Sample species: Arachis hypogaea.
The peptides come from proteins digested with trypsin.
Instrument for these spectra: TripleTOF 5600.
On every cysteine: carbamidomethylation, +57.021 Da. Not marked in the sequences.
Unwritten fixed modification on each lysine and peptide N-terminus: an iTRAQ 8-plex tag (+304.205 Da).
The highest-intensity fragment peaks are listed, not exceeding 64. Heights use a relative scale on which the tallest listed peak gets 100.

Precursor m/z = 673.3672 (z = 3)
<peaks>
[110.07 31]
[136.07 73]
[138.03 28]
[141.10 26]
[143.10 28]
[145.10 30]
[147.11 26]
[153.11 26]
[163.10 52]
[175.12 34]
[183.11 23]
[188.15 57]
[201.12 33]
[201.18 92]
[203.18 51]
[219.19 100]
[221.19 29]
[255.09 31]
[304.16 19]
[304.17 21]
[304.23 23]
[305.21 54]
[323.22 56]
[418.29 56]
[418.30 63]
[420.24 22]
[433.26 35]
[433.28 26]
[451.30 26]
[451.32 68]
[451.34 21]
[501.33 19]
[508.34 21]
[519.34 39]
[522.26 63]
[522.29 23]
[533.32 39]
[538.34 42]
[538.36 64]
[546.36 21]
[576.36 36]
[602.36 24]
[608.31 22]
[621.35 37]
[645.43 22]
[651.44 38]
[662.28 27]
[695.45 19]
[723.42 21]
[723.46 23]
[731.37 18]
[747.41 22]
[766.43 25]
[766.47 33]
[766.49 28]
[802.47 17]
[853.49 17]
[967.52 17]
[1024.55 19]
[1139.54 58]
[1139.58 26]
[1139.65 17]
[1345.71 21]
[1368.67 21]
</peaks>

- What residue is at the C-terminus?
  K, lysine.

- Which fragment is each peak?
  451.32	y1
538.36	y2
651.44	y3
766.47	y4
418.30	b1
519.34	b2
576.36	b3
723.42	b4
967.52	b6
1139.54	b8
501.33	b2-H2O

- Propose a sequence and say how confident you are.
  LTGFEN(deam)GDIDLSK - 98%

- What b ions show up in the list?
  b1, b2, b3, b4, b6 and b8.

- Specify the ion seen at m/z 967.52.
  m/z 967.52 is labelled b6, which refers to the first 6 residues (LTGFEN), charge 1+.

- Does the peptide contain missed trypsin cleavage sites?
  No.

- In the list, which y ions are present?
  y1, y2, y3 and y4.